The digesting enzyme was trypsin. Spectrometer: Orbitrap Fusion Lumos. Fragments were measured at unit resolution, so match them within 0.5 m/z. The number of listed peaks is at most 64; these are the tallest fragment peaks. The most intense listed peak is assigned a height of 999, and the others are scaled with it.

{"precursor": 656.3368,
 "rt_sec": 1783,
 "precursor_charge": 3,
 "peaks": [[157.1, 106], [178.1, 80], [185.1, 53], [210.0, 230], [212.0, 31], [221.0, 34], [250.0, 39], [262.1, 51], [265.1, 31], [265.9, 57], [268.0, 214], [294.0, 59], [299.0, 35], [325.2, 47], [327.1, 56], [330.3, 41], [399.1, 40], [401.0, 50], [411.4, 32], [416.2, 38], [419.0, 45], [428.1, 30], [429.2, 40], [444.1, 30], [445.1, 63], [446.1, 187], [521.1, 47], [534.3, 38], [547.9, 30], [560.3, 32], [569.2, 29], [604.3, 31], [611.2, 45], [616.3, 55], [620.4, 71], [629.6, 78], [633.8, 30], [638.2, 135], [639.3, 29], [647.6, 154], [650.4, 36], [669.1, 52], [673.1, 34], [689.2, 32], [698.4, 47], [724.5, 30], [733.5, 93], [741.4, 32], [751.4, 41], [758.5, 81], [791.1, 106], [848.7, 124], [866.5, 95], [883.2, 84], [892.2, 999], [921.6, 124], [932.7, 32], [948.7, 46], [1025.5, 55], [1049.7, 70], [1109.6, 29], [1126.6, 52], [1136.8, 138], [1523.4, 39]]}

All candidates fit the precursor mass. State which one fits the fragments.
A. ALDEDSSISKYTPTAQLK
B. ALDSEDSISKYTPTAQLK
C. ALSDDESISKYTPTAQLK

ALSDDESISKYTPTAQLK (C). Matched b and y ions per candidate: 11 for A, 11 for B and 13 for C.

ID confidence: secure
Peak assignments:
157.1,a2
185.1,b2
669.1,y12 2+
733.5,y13 2+
758.5,y7
791.1,y14 2+
848.7,y15 2+
883.2,y16-H2O 2+
892.2,y16 2+
921.6,y8
948.7,y17 2+
1049.7,y9
1136.8,y10